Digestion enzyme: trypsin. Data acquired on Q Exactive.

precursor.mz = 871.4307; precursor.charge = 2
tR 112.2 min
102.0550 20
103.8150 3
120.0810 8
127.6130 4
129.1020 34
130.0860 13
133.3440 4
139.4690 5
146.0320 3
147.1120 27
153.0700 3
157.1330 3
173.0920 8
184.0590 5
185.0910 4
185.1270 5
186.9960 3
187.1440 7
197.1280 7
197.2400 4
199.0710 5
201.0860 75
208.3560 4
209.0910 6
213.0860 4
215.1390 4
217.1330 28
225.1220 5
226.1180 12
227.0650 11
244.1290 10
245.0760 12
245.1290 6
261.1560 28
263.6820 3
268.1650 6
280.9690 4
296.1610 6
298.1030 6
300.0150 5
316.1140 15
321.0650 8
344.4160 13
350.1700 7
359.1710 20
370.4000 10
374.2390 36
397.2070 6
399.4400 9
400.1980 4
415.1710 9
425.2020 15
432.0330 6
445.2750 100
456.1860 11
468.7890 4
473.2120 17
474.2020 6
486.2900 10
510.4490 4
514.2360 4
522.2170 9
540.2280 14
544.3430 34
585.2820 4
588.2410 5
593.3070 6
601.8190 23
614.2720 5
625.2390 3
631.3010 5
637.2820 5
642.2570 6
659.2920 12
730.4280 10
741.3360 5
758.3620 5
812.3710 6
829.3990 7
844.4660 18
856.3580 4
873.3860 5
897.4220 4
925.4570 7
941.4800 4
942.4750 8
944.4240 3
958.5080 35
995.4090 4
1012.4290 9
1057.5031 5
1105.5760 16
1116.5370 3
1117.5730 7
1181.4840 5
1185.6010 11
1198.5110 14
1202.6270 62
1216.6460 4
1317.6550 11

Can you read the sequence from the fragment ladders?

The precursor is at m/z 871.4307, its charge is 2+, and its neutral mass is 1740.847 Da.

y ions: C-terminus first, starting mass water plus a proton (19.018):
y1 147.1120: +128.0942 = K
y2 261.1560: +114.0440 = N
y3 374.2390: +113.0830 = L/I
y4 445.2750: +71.0360 = A
y5 544.3430: +99.0680 = V
y6 730.4280: +186.0850 = W
y7 844.4660: +114.0380 = N
y8 958.5080: +114.0420 = N
y9 1105.5760: +147.0680 = F
y10 1202.6270: +97.0510 = P
y11 1317.6550: +115.0280 = D
Interval from the last y ion to the full peptide (MH+): 424.20 = an open gap

b ions in order from the N-terminus, measured from a proton (1.007):
b(n) 225.1220: +224.1147 = an open gap
b(n) 296.1610: +71.0390 = A
b(n) 425.2020: +129.0410 = E
b(n) 540.2280: +115.0260 = D
b(n) 637.2820: +97.0540 = P
b(n) 1012.4290: +375.1470 = an open gap
b(n) 1198.5110: +186.0820 = W

Partial sequence: [gap 224.1147]AEDPFNNWVALNK. Read L as L or I.

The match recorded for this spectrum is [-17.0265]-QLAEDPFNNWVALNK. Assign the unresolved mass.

[-17.0265]-QL weighs 224.116, for the gap of 224.1147.
The peptide's calculated mass is 1740.847 Da.

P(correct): 0.99
Marked peaks:
| m/z | ion |
|---|---|
| 147.1120 | y1 |
| 261.1560 | y2 |
| 374.2390 | y3 |
| 445.2750 | y4 |
| 544.3430 | y5 |
| 730.4280 | y6 |
| 844.4660 | y7 |
| 958.5080 | y8 |
| 1105.5760 | y9 |
| 1202.6270 | y10 |
| 601.8190 | y10^2 |
| 1317.6550 | y11 |
| 225.1220 | b2 |
| 296.1610 | b3 |
| 425.2020 | b4 |
| 540.2280 | b5 |
| 637.2820 | b6 |
| 1012.4290 | b9 |
| 1198.5110 | b10 |
| 129.1020 | y1-H2O |
| 130.0860 | y1-NH3 |
| 244.1290 | y2-NH3 |
| 941.4800 | y8-NH3 |
| 1185.6010 | y10-NH3 |
| 593.3070 | y10-NH3^2 |
| 522.2170 | b5-H2O |
| 995.4090 | b9-NH3 |
| 1181.4840 | b10-NH3 |
| 197.1280 | a2 |
| 268.1650 | a3 |
| 397.2070 | a4 |
| 157.1330 | int LA-CO |
| 173.0920 | int AE-CO |
| 185.0910 | int DP-CO |
| 185.1270 | int LA |
| 201.0860 | int AE |
| 213.0860 | int DP |
| 217.1330 | int PF-CO |
| 227.0650 | int ED-H2O |
| 245.0760 | int ED |
| 245.1290 | int PF |
| 298.1030 | int AED-H2O |
| 316.1140 | int AED |
| 359.1710 | int PFN |
| 400.1980 | int NWV |
| 415.1710 | int NNW |
| 473.2120 | int PFNN |
| 514.2360 | int NNWV |
| 659.2920 | int PFNNW |
| 758.3620 | int PFNNWV |
| 102.0550 | imm E |
| 120.0810 | imm F |